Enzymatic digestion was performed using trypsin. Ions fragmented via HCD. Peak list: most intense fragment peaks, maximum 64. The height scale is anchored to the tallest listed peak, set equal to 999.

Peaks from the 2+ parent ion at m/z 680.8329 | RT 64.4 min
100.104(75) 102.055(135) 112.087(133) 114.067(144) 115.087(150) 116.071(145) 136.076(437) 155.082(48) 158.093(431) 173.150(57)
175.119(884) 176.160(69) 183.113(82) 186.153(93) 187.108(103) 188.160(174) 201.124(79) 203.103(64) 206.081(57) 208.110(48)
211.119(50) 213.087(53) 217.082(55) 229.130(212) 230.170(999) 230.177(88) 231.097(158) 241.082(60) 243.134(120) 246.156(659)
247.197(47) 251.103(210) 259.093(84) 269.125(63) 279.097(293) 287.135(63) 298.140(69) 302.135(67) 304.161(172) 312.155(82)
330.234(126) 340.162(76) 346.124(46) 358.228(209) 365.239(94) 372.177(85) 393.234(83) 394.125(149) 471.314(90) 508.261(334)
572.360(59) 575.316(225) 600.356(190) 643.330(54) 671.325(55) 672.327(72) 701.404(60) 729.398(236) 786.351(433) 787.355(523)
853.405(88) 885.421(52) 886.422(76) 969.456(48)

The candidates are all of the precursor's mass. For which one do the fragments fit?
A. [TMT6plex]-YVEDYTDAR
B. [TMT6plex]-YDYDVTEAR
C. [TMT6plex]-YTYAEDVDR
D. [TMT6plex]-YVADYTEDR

[TMT6plex]-YDYDVTEAR, option B. The counts of b and y ions that match are 3 for A, 9 for B, 2 for C and 2 for D.

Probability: 99%
Peaks accounted for: y1 175.12, y2 246.16, y5 575.32, y7 853.41, b1 393.23, b2 508.26, b3 671.33, b4 786.35, b5 885.42, y1-NH3 158.09, y2-NH3 229.13, a1 365.24, a3 643.33, int(TEA) 302.14, int(DYD) 394.13, E immonium 102.06, R-NH3 immonium 112.09, Y immonium 136.08, tag ion 230.17